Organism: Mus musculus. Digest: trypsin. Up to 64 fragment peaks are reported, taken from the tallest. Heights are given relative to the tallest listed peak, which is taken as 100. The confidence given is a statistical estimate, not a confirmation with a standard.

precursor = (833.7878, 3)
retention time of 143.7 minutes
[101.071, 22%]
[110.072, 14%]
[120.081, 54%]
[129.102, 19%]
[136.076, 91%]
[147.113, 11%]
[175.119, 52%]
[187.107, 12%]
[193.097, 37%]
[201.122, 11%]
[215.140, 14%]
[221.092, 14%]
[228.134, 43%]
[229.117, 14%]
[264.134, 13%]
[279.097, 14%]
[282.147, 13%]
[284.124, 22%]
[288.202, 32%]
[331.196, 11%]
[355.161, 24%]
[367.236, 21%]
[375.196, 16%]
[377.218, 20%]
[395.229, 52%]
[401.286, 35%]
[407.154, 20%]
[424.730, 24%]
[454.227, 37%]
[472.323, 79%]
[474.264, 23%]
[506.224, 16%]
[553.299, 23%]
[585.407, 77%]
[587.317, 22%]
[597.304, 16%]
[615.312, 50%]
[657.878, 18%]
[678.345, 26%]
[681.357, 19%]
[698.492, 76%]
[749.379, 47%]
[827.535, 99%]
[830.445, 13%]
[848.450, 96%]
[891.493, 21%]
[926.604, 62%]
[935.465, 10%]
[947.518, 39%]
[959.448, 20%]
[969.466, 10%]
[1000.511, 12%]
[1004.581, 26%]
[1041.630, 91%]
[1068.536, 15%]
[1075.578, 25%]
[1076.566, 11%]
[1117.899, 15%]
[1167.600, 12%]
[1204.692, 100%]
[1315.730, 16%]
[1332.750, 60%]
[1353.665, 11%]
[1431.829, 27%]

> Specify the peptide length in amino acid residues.
It contains 23 residues.

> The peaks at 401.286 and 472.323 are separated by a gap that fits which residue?
The gap amounts to 71.037; the matching residue is alanine (A) at residue mass 71.037.

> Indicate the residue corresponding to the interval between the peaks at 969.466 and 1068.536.
Observed difference: 99.070. Matching residue: valine (V). Residue mass: 99.068.

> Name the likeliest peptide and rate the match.
GYPPSIPADAVVQYDVELIALIR
Reliability: confident, 99%

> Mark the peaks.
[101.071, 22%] [immonium Q]
[110.072, 14%] [none]
[120.081, 54%] [none]
[129.102, 19%] [none]
[136.076, 91%] [immonium Y]
[147.113, 11%] [none]
[175.119, 52%] [y1]
[187.107, 12%] [none]
[193.097, 37%] [a2]
[201.122, 11%] [int. SI]
[215.140, 14%] [none]
[221.092, 14%] [b2]
[228.134, 43%] [int. VQ]
[229.117, 14%] [int. VE]
[264.134, 13%] [int. PPS-H2O]
[279.097, 14%] [int. YD]
[282.147, 13%] [int. PPS]
[284.124, 22%] [int. PAD]
[288.202, 32%] [y2]
[331.196, 11%] [none]
[355.161, 24%] [int. PADA]
[367.236, 21%] [none]
[375.196, 16%] [none]
[377.218, 20%] [none]
[395.229, 52%] [int. PPSI]
[401.286, 35%] [y3]
[407.154, 20%] [int. QYD]
[424.730, 24%] [none]
[454.227, 37%] [int. PADAV]
[472.323, 79%] [y4]
[474.264, 23%] [none]
[506.224, 16%] [int. VQYD]
[553.299, 23%] [int. PADAVV]
[585.407, 77%] [y5]
[587.317, 22%] [a6]
[597.304, 16%] [b6-H2O]
[615.312, 50%] [b6]
[657.878, 18%] [y11-H2O(2+)]
[678.345, 26%] [none]
[681.357, 19%] [none]
[698.492, 76%] [y6]
[749.379, 47%] [none]
[827.535, 99%] [y7]
[830.445, 13%] [none]
[848.450, 96%] [none]
[891.493, 21%] [none]
[926.604, 62%] [y8]
[935.465, 10%] [none]
[947.518, 39%] [none]
[959.448, 20%] [none]
[969.466, 10%] [b10]
[1000.511, 12%] [none]
[1004.581, 26%] [none]
[1041.630, 91%] [y9]
[1068.536, 15%] [b11]
[1075.578, 25%] [none]
[1076.566, 11%] [none]
[1117.899, 15%] [none]
[1167.600, 12%] [b12]
[1204.692, 100%] [y10]
[1315.730, 16%] [y11-NH3]
[1332.750, 60%] [y11]
[1353.665, 11%] [none]
[1431.829, 27%] [y12]